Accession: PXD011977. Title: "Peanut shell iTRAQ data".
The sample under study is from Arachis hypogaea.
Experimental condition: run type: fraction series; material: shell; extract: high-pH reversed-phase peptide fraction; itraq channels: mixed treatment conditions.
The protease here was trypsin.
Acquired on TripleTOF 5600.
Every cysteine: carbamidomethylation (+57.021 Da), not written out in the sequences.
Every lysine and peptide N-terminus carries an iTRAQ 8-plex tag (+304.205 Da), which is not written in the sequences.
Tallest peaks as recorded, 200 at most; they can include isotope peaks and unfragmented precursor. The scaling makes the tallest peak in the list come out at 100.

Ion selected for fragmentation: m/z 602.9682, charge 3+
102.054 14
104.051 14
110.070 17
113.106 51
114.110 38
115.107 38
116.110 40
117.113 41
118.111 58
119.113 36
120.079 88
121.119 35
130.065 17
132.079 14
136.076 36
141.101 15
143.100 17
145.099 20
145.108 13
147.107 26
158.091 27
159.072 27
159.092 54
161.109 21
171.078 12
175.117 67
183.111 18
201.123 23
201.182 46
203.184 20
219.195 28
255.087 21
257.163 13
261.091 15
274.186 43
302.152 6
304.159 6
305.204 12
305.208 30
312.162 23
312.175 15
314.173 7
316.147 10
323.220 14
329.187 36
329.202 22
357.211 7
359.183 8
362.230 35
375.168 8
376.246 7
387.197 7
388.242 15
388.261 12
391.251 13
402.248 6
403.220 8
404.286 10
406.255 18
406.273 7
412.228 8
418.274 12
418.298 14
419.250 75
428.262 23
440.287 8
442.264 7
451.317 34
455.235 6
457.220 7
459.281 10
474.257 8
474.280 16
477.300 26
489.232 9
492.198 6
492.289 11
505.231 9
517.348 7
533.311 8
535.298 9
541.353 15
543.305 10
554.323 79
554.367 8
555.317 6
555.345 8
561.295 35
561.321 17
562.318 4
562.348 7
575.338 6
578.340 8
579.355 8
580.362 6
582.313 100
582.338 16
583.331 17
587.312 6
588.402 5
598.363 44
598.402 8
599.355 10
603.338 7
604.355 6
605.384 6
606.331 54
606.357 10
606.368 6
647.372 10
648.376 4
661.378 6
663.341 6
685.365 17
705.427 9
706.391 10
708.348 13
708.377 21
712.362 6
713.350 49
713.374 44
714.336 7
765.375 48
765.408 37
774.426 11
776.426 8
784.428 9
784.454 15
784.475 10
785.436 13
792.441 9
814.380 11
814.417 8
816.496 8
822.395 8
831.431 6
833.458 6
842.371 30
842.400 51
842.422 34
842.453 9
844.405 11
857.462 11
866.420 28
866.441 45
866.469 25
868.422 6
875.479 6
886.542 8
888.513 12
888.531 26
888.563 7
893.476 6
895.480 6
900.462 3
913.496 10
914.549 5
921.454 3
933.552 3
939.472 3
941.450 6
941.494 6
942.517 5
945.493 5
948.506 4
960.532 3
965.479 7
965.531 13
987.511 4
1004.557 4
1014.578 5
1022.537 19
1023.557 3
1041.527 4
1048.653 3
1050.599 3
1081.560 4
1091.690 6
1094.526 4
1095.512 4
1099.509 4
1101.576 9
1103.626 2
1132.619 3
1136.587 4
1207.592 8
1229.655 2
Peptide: GGYMEVTGFSAEVR (0.99)
Mods: only the fixed ones
Intensity explained: 38%
Interpreted peaks: b3 at 582.31 | a3 at 554.32 | b2 at 419.25 | y1 at 175.12 | tag reporter at 118.11 | b5 at 842.40 | tag reporter at 113.11 | b4 at 713.35 | y7 at 765.38 | y8 at 866.44 | y2 at 274.19 | tag reporter at 117.11 | tag reporter at 116.11 | tag reporter at 114.11 | tag reporter at 115.11 | imm. Y at 136.08 | tag reporter at 119.11 | y5 at 561.30 | b1 at 362.23 | tag reporter at 121.12 | intact tag at 305.21 | y1-NH3 at 158.09 | y6 at 708.38 | imm. E at 102.05 | imm. M at 104.05 | a2 at 391.25 | y2-NH3 at 257.16 | y9-H2O++ at 474.26 | y3 at 403.22 | y9 at 965.48 | y13-H2O++ at 714.34 | b6 at 941.45 | b8 at 1099.51 | y10 at 1094.53
Looks chimeric with: TAEVSTEWGIVPGR (3+), giving y3 at 329.19 | y6 at 598.36 | b3 at 606.33 | b6 at 893.48